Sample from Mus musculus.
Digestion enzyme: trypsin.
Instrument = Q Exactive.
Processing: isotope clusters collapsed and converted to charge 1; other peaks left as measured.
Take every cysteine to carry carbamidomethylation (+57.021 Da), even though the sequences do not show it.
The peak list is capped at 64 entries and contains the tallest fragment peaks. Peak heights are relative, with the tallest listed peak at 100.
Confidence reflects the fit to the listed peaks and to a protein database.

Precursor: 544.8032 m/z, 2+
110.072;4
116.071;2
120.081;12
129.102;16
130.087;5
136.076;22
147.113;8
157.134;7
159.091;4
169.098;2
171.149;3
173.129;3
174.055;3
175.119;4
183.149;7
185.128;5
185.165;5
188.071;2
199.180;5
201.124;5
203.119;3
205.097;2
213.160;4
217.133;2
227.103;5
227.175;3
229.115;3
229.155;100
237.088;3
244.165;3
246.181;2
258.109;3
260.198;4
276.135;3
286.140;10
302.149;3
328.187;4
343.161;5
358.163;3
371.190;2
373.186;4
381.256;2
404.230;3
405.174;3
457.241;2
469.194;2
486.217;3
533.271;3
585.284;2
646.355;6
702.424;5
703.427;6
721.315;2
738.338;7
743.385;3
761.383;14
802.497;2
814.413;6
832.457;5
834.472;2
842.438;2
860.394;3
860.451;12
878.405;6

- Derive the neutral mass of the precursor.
  The value is 1087.592 Da, the product of (m/z − 1.00728) and 2.

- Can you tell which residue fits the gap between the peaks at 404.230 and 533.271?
  The spacing comes out at 129.041. That corresponds to glutamate (E), residue mass 129.043.

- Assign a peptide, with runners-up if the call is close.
  KFQELDVPL, firm, 98%

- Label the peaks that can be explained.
  229.155 (y2 +PL); 404.230 (b3 +KFQ); 533.271 (b4 +E); 646.355 (b5 +L); 761.383 (b6 +D); 860.451 (b7 +V); 842.438 (b7-18); 832.457 (a7); 328.187 (internal LDV); 358.163 (internal ELD); 371.190 (internal QEL); 405.174 (internal FQE); 486.217 (internal QELD); 120.081 (F immonium)

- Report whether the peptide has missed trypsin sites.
  Total missed: 1 (after K1).